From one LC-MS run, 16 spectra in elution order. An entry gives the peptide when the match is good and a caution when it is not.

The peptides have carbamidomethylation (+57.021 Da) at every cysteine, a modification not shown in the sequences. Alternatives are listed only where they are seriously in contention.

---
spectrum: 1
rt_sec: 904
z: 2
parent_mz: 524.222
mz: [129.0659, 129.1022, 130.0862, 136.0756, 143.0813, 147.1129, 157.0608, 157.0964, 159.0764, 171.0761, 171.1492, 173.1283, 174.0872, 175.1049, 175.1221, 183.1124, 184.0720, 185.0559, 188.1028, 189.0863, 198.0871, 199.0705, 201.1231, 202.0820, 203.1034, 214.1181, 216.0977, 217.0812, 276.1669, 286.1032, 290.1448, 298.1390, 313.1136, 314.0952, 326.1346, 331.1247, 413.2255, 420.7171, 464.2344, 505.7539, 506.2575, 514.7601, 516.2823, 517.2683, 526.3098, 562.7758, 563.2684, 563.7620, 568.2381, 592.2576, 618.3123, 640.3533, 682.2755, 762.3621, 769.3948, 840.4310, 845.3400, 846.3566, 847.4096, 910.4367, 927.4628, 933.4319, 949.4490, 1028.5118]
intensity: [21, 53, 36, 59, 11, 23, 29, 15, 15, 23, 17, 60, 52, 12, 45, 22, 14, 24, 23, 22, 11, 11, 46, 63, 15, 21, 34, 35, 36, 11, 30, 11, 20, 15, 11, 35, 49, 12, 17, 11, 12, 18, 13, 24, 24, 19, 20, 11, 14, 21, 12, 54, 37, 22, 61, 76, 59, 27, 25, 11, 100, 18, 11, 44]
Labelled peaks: 175.1221 -> y(1) +R; 290.1448 -> y(2) +D; 568.2381 -> y(4) +YD; 682.2755 -> y(5) +N; 845.3400 -> y(6) +Y; 203.1034 -> b(2) +TT; 175.1049 -> a(2); 136.0756 -> Y immonium
Plausible peptides:
1) TTYNYDDR (confidence 0.80)
2) anything else (confidence 0.20)

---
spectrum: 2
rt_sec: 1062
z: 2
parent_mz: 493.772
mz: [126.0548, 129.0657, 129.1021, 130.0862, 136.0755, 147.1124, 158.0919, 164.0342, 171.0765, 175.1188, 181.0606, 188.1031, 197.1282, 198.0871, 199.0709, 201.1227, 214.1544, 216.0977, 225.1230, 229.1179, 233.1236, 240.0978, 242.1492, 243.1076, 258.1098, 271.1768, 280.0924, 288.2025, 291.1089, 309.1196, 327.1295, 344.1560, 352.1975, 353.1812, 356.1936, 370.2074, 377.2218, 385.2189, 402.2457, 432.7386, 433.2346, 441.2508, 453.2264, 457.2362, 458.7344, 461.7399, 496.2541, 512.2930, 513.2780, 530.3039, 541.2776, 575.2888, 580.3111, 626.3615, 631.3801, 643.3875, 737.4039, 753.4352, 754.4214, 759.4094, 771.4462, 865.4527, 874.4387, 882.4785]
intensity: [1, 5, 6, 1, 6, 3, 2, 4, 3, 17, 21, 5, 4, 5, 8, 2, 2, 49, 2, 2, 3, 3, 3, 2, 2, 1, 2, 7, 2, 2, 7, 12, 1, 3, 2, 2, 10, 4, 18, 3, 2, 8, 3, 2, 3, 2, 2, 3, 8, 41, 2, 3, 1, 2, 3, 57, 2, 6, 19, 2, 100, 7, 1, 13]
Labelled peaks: 175.1188 -> y(1) +R; 288.2025 -> y(2) +L; 402.2457 -> y(3) +N; 530.3039 -> y(4) +Q; 643.3875 -> y(5) +L; 771.4462 -> y(6) +Q; 216.0977 -> b(2) +SQ; 344.1560 -> b(3) +Q; 457.2362 -> b(4) +L; 158.0919 -> y(1)-NH3; 271.1768 -> y(2)-NH3; 385.2189 -> y(3)-NH3; 512.2930 -> y(4)-H2O; 513.2780 -> y(4)-NH3; 626.3615 -> y(5)-NH3; 754.4214 -> y(6)-NH3; 882.4785 -> y(7)-NH3; 198.0871 -> b(2)-H2O; 199.0709 -> b(2)-NH3; 327.1295 -> b(3)-NH3; 188.1031 -> a(2); 214.1544 -> internal QL-CO; 242.1492 -> internal QL; 243.1076 -> internal QN; 356.1936 -> internal LQN; 370.2074 -> internal QQL
Plausible peptides:
1) SQQLQNLR (confidence 0.95)

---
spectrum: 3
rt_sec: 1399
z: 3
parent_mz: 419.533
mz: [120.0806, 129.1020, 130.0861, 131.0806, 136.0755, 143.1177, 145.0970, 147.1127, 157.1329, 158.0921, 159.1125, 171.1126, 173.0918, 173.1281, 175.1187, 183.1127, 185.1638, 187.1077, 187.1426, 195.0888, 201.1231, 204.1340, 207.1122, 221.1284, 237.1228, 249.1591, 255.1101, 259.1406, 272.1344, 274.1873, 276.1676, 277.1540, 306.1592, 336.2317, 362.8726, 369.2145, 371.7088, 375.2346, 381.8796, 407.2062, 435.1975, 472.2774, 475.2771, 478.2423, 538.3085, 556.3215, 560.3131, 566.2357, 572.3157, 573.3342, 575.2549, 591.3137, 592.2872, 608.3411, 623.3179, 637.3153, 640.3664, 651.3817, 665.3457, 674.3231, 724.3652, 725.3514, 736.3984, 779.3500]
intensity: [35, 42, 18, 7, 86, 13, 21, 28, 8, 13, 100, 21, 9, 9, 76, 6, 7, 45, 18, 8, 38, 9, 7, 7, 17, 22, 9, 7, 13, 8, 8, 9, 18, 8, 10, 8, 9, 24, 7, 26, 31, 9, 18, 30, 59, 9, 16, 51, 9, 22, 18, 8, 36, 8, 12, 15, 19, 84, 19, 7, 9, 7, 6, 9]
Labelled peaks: 175.1187 -> y(1) +R; 306.1592 -> y(2) +M; 407.2062 -> y(3) +T; 478.2423 -> y(4) +A; 592.2872 -> y(5) +N; 272.1344 -> b(2) +DR; 435.1975 -> b(3) +Y; 566.2357 -> b(4) +M; 779.3500 -> b(6) +VN; 158.0921 -> y(1)-NH3; 575.2549 -> y(5)-NH3; 674.3231 -> y(6)-NH3; 255.1101 -> b(2)-NH3; 136.0755 -> Y immonium
Plausible peptides:
1) DRYMVNATMR (confidence 0.99)

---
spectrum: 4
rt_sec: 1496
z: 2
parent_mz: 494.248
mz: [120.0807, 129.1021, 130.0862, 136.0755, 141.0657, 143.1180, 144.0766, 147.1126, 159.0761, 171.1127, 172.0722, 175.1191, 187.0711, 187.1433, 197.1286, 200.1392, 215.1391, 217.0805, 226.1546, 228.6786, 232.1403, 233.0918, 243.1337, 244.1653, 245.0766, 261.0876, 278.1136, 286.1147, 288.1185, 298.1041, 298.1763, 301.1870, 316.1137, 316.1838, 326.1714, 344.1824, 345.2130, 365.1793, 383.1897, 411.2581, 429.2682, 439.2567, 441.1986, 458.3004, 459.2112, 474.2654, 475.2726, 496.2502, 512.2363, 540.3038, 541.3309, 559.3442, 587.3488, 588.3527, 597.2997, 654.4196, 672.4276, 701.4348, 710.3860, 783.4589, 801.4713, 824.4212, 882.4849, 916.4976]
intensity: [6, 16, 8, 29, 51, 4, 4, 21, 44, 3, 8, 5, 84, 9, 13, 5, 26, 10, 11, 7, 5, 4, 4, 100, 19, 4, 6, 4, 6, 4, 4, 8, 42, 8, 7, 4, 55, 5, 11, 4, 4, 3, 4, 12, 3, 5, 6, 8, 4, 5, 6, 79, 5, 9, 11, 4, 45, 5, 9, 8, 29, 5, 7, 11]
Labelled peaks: none
Plausible peptides: not identified

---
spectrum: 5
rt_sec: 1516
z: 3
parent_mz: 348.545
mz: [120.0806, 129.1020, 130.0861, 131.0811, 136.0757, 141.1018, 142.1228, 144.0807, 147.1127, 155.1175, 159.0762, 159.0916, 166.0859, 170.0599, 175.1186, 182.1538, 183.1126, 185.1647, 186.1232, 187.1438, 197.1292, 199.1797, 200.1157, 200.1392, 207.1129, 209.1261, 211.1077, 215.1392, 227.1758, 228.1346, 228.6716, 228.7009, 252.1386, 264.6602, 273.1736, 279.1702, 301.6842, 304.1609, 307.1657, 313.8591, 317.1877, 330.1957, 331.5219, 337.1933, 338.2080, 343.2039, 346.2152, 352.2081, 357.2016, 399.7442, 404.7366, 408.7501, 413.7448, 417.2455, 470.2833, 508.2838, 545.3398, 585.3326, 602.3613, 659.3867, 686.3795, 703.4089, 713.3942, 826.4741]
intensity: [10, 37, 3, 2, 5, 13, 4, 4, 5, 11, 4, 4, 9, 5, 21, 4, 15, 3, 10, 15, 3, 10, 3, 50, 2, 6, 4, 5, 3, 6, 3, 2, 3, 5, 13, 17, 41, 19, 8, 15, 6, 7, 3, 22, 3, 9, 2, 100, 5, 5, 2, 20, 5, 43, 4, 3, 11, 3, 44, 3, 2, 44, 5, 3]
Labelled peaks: 175.1186 -> y(1) +R; 304.1609 -> y(2) +E; 417.2455 -> y(3) +L; 209.1261 -> y(3)^2+; 545.3398 -> y(4) +K; 273.1736 -> y(4)^2+; 602.3613 -> y(5) +G; 301.6842 -> y(5)^2+; 703.4089 -> y(6) +T; 352.2081 -> y(6)^2+; 408.7501 -> y(7)^2+ +I; 228.1346 -> b(2) +NL; 264.6602 -> y(4)-NH3^2+; 585.3326 -> y(5)-NH3; 686.3795 -> y(6)-NH3; 343.2039 -> y(6)-H2O^2+; 399.7442 -> y(7)-H2O^2+; 211.1077 -> b(2)-NH3; 200.1392 -> a(2); 131.0811 -> internal TG-CO; 159.0762 -> internal TG; 186.1232 -> internal GK; 187.1438 -> internal IT-CO; 197.1292 -> internal IT-H2O; 199.1797 -> internal LI-CO; 215.1392 -> internal IT; 227.1758 -> internal LI
Plausible peptides:
1) NLITGKLER (confidence 0.98)

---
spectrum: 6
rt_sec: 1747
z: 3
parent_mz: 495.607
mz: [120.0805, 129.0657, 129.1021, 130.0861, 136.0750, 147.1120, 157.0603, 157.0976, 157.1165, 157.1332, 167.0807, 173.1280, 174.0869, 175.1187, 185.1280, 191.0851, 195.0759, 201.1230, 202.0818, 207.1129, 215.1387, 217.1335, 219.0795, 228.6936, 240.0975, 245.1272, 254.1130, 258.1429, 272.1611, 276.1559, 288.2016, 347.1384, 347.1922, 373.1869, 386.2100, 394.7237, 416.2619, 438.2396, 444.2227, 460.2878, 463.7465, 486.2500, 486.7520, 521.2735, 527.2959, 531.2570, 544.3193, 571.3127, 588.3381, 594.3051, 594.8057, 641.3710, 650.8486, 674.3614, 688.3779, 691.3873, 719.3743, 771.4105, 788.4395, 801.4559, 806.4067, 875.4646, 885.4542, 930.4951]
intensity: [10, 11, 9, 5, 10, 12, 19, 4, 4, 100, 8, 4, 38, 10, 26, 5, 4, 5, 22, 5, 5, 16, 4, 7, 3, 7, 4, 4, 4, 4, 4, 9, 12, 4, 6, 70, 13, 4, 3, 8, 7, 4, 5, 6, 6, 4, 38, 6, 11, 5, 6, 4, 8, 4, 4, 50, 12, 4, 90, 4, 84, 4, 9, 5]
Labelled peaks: 147.1120 -> y(1) +K; 688.3779 -> y(5); 801.4559 -> y(6) +L; 930.4951 -> y(7) +E; 594.3051 -> y(9)^2+ +EQ; 650.8486 -> y(10)^2+ +I; 185.1280 -> b(2) +AL; 129.1021 -> y(1)-H2O; 130.0861 -> y(1)-NH3; 521.2735 -> y(8)-NH3^2+; 157.1332 -> a(2); 594.8057 -> y(9)^2+ isotope
Plausible peptides:
1) ALIEQELEQQRK (confidence 0.85)
2) anything else (confidence 0.15)

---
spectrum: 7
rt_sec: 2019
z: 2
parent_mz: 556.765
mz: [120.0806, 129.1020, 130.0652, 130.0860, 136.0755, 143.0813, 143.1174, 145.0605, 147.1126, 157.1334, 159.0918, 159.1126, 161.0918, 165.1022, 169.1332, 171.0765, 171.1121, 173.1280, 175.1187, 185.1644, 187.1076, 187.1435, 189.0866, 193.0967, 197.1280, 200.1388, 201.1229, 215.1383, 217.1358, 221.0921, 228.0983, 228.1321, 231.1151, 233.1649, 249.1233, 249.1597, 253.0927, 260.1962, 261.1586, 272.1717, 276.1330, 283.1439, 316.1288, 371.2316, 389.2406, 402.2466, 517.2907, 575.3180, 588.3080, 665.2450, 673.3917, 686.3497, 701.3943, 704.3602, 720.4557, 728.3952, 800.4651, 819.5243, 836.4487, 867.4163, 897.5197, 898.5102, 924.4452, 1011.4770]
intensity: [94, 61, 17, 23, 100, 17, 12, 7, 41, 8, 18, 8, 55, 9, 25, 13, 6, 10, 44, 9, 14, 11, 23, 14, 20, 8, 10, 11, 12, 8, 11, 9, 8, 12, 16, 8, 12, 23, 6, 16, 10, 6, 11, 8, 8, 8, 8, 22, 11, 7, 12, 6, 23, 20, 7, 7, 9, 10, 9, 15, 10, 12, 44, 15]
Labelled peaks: 147.1126 -> y(1) +K; 260.1962 -> y(2) +L; 389.2406 -> y(3) +E; 575.3180 -> y(4) +W; 704.3602 -> y(5) +E; 867.4163 -> y(6) +Y; 924.4452 -> y(7) +G; 1011.4770 -> y(8) +S; 189.0866 -> b(2) +TS; 129.1020 -> y(1)-H2O; 130.0860 -> y(1)-NH3; 371.2316 -> y(3)-H2O; 686.3497 -> y(5)-H2O; 171.0765 -> b(2)-H2O; 228.0983 -> b(3)-H2O; 161.0918 -> a(2); 136.0755 -> Y immonium; 159.0918 -> W immonium
Plausible peptides:
1) TSGYEWELK (confidence 0.99)

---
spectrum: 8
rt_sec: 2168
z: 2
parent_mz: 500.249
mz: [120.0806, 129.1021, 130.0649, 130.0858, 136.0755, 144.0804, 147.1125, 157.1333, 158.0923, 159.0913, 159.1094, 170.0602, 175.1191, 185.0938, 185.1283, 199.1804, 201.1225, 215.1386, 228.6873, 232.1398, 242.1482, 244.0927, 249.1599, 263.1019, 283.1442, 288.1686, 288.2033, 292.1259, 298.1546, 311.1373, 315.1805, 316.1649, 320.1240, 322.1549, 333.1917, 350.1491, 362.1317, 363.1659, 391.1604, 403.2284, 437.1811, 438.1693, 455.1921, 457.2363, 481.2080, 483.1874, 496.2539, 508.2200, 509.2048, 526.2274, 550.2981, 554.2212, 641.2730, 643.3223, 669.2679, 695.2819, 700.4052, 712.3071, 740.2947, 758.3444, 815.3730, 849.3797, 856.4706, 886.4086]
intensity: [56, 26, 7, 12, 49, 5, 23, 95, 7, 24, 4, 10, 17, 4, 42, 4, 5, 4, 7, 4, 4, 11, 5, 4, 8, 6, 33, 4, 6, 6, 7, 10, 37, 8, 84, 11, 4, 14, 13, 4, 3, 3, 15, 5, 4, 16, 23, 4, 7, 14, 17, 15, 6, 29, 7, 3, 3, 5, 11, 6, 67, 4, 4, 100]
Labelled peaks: 147.1125 -> y(1) +K; 333.1917 -> y(2) +W; 496.2539 -> y(3) +Y; 643.3223 -> y(4) +F; 758.3444 -> y(5) +D; 815.3730 -> y(6) +G; 886.4086 -> y(7) +A; 185.1283 -> b(2) +IA; 242.1482 -> b(3) +G; 129.1021 -> y(1)-H2O; 130.0858 -> y(1)-NH3; 315.1805 -> y(2)-H2O; 316.1649 -> y(2)-NH3; 157.1333 -> a(2); 244.0927 -> internal AGD; 263.1019 -> internal DF; 283.1442 -> internal FY-CO; 311.1373 -> internal FY; 320.1240 -> internal GDF; 322.1549 -> internal YW-CO; 350.1491 -> internal YW; 391.1604 -> internal AGDF; 483.1874 -> internal GDFY; 120.0806 -> F immonium; 136.0755 -> Y immonium; 159.0913 -> W immonium
Plausible peptides:
1) IAGDFYWK (confidence 0.99)

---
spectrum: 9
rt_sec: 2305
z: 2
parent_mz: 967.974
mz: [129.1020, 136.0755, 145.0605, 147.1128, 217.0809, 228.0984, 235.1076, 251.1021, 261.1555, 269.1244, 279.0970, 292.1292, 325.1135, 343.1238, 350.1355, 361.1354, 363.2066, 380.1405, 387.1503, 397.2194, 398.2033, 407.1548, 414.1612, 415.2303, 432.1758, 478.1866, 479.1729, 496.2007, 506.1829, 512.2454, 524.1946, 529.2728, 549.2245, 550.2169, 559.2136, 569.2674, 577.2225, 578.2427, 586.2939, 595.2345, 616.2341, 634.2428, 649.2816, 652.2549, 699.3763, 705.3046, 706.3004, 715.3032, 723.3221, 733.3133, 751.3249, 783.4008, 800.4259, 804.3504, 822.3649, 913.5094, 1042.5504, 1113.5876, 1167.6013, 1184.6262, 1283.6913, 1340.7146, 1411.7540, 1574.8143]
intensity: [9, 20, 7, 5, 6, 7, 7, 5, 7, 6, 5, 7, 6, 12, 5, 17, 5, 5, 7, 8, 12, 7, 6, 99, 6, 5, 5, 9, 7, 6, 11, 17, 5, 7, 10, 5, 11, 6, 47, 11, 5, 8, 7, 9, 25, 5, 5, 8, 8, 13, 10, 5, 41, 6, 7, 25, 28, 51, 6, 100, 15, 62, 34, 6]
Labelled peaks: none
Plausible peptides: unknown

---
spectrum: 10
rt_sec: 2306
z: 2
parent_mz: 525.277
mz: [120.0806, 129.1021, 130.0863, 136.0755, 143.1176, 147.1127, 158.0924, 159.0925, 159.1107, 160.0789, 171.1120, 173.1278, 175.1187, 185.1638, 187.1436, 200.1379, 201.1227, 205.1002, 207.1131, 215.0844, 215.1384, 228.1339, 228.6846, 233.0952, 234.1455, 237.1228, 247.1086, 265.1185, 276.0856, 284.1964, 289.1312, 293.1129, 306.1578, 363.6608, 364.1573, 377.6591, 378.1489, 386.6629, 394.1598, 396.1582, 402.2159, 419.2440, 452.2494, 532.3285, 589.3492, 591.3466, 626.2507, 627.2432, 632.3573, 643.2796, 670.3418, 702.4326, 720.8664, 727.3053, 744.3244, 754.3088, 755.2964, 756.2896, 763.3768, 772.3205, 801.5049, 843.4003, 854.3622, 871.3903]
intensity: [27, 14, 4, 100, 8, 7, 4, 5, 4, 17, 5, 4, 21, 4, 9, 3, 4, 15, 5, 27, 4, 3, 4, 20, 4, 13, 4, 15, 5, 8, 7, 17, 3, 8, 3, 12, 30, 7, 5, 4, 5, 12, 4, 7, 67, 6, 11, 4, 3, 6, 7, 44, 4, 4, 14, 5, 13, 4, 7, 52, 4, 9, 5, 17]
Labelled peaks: none
Plausible peptides: unknown

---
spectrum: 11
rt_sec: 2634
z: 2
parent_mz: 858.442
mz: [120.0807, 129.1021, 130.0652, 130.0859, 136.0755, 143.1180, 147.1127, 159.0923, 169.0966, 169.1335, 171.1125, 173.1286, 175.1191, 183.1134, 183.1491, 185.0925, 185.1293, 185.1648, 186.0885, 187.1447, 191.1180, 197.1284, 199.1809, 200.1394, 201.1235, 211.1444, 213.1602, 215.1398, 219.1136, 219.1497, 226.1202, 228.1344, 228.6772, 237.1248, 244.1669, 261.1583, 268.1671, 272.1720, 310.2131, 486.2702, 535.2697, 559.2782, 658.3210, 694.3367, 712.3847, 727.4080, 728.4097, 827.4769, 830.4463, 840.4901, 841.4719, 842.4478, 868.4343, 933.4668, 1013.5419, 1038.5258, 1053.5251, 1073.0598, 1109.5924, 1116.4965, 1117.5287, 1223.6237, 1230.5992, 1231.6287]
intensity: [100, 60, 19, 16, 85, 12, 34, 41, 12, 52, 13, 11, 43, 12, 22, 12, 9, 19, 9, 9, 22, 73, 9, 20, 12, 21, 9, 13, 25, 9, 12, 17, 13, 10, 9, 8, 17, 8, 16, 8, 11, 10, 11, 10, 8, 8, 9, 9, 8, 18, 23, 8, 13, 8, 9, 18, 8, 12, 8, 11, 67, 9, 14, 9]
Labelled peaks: 147.1127 -> y(1) +K; 261.1583 -> y(2) +N; 658.3210 -> y(5) +YAY; 1117.5287 -> y(9); 559.2782 -> y(9)^2+; 1230.5992 -> y(10) +I; 219.1136 -> b(2) +AF; 486.2702 -> b(5) +APV; 129.1021 -> y(1)-H2O; 130.0859 -> y(1)-NH3; 191.1180 -> a(2); 268.1671 -> internal APV; 310.2131 -> internal PVI; 120.0807 -> F immonium; 136.0755 -> Y immonium
Plausible peptides:
1) AFAPVIPSFQYAYNK (confidence 0.65)
2) anything else (confidence 0.35)

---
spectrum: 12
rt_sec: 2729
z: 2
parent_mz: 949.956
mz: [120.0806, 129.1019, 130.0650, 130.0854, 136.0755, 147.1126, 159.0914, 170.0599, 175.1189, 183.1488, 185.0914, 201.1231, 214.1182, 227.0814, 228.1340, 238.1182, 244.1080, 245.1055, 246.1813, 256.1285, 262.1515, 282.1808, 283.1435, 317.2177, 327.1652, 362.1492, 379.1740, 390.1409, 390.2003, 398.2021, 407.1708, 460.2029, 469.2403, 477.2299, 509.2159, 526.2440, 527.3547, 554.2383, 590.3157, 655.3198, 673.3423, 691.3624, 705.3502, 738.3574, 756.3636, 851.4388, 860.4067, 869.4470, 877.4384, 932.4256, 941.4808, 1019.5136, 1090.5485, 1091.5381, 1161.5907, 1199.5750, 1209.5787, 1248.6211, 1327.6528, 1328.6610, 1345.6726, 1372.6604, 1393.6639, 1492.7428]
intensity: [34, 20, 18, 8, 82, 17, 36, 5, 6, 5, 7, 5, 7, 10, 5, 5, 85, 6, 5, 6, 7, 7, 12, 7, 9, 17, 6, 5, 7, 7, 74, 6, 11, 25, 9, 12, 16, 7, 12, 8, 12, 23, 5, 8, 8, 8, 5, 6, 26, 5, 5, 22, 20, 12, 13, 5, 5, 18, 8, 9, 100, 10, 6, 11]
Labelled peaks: 147.1126 -> y(1) +K; 390.2003 -> y(3) +NE; 477.2299 -> y(4) +S; 590.3157 -> y(5) +I; 691.3624 -> y(6) +T; 877.4384 -> y(7) +W; 1019.5136 -> y(9) +AA; 1090.5485 -> y(10) +A; 1161.5907 -> y(11) +A; 1248.6211 -> y(12) +S; 1345.6726 -> y(13) +P; 673.3423 -> y(13)^2+; 1492.7428 -> y(14) +F; 244.1080 -> b(2) +WG; 407.1708 -> b(3) +Y; 554.2383 -> b(4) +F; 129.1019 -> y(1)-H2O; 130.0854 -> y(1)-NH3; 460.2029 -> y(4)-NH3; 860.4067 -> y(7)-NH3; 1327.6528 -> y(13)-H2O; 738.3574 -> y(14)-NH3^2+; 379.1740 -> a(3); 526.2440 -> a(4); 185.0914 -> internal PS; 201.1231 -> internal IS; 214.1182 -> internal AAA; 238.1182 -> internal PSA-H2O; 256.1285 -> internal PSA; 327.1652 -> internal PSAA; 398.2021 -> internal PSAAA; 469.2403 -> internal PSAAAA; 120.0806 -> F immonium; 136.0755 -> Y immonium; 159.0914 -> W immonium; 1328.6610 -> y(13)-H2O isotope
Plausible peptides:
1) WGYFPSAAAAWTISNEK (confidence 0.99)

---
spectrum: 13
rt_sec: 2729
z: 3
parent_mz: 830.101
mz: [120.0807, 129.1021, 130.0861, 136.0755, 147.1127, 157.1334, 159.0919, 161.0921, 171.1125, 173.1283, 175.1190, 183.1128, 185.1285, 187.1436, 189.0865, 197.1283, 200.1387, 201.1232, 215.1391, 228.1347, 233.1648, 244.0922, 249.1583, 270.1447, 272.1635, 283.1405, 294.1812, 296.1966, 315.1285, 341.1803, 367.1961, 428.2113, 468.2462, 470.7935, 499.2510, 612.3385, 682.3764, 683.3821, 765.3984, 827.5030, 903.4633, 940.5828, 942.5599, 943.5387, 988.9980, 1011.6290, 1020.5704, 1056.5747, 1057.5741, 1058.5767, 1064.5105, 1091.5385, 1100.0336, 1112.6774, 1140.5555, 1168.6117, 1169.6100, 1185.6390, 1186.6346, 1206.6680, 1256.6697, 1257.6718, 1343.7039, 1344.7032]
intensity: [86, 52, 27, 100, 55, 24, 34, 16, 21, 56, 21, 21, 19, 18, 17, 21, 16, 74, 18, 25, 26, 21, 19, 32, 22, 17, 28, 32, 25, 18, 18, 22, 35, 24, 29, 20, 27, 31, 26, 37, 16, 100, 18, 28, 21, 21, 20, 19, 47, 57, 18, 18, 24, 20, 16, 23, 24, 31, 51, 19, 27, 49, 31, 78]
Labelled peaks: 147.1127 -> y(1) +K; 940.5828 -> y(9); 470.7935 -> y(9)^2+; 1011.6290 -> y(10) +A; 1112.6774 -> y(11) +T; 185.1285 -> b(2) +AL; 428.2113 -> b(4) +NE; 499.2510 -> b(5) +A; 612.3385 -> b(6) +I; 129.1021 -> y(1)-H2O; 130.0861 -> y(1)-NH3; 200.1387 -> y(2)-H2O; 201.1232 -> y(2)-NH3; 272.1635 -> y(3)-NH3; 157.1334 -> a(2); 244.0922 -> internal GDA; 270.1447 -> internal TAP; 315.1285 -> internal NEA; 120.0807 -> F immonium
Plausible peptides:
1) ALNEAIFGDASSAETAPTNILLAAK (confidence 0.90)

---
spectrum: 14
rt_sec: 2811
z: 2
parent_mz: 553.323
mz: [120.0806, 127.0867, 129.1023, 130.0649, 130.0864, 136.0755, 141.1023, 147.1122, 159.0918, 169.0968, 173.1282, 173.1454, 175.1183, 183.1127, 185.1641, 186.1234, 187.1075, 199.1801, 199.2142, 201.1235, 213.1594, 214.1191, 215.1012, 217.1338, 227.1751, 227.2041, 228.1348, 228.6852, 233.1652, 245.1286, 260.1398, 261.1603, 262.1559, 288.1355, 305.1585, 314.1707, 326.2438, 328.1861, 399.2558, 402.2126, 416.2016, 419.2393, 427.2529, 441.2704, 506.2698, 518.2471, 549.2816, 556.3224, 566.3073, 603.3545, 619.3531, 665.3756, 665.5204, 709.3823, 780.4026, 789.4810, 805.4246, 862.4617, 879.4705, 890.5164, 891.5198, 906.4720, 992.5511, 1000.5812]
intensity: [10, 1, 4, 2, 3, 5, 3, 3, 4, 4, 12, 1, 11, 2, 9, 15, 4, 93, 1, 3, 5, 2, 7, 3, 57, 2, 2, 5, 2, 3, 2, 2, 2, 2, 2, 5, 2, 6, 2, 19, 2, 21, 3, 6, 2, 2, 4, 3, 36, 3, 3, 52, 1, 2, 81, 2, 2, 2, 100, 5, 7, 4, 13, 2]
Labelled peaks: 175.1183 -> y(1) +R; 419.2393 -> y(3) +PF; 566.3073 -> y(4) +F; 665.3756 -> y(5) +V; 780.4026 -> y(6) +D; 879.4705 -> y(7) +V; 992.5511 -> y(8) +L; 227.1751 -> b(2) +LL; 326.2438 -> b(3) +V; 441.2704 -> b(4) +D; 305.1585 -> y(2)-NH3; 402.2126 -> y(3)-NH3; 549.2816 -> y(4)-NH3; 199.1801 -> a(2); 185.1641 -> internal LV-CO; 187.1075 -> internal VD-CO; 213.1594 -> internal LV; 215.1012 -> internal VD; 217.1338 -> internal FP-CO; 245.1286 -> internal FP; 314.1707 -> internal VDV; 328.1861 -> internal LVD; 427.2529 -> internal LVDV; 120.0806 -> F immonium
Plausible peptides:
1) LLVDVFPFR (confidence 0.98)

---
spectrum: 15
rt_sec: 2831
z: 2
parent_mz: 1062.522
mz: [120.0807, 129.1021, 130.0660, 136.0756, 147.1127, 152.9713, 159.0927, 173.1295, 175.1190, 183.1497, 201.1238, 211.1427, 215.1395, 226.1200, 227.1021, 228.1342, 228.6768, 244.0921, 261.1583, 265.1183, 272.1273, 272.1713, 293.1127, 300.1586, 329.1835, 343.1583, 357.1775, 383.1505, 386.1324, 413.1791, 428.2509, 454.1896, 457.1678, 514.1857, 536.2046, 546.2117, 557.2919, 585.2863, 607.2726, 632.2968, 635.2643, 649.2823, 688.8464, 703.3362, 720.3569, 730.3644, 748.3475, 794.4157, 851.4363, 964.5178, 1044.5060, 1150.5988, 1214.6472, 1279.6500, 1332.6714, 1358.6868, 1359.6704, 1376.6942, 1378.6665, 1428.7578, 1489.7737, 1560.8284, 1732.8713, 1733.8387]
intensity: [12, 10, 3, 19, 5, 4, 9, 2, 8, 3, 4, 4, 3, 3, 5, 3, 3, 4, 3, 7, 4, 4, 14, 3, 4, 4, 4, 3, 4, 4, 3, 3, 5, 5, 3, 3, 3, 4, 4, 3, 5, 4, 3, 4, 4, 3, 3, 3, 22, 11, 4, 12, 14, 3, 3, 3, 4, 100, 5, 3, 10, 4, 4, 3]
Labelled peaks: none
Plausible peptides: no reliable match

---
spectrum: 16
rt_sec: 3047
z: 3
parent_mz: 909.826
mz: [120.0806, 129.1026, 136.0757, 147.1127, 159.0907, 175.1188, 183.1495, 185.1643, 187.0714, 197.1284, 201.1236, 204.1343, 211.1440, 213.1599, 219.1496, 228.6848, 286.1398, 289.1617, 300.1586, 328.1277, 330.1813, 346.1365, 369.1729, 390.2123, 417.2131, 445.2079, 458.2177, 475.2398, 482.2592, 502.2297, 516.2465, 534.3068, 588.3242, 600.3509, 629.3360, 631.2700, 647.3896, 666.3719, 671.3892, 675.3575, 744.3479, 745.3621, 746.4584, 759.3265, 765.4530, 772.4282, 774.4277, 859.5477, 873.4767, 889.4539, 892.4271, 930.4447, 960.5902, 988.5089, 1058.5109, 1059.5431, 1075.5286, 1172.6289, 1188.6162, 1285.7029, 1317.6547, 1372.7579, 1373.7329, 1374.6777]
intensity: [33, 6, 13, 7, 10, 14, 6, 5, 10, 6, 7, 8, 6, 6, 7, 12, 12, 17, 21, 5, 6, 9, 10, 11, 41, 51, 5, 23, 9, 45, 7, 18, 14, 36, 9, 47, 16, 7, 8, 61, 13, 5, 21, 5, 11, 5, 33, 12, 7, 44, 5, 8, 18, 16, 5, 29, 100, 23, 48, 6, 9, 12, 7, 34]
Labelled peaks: 175.1188 -> y(1) +R; 534.3068 -> y(4) +PYV; 647.3896 -> y(5) +L; 746.4584 -> y(6) +V; 859.5477 -> y(7) +L; 960.5902 -> y(8) +T; 213.1599 -> b(2) +VL; 765.4530 -> b(8); 185.1643 -> a(2); 136.0757 -> Y immonium
Plausible peptides:
1) VLGADPLVASGIGEEDMLTLVLPYVR (confidence 0.90)

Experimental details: The sample was digested using trypsin. The instrument in this experiment was Q Exactive HF; ions were fragmented by HCD.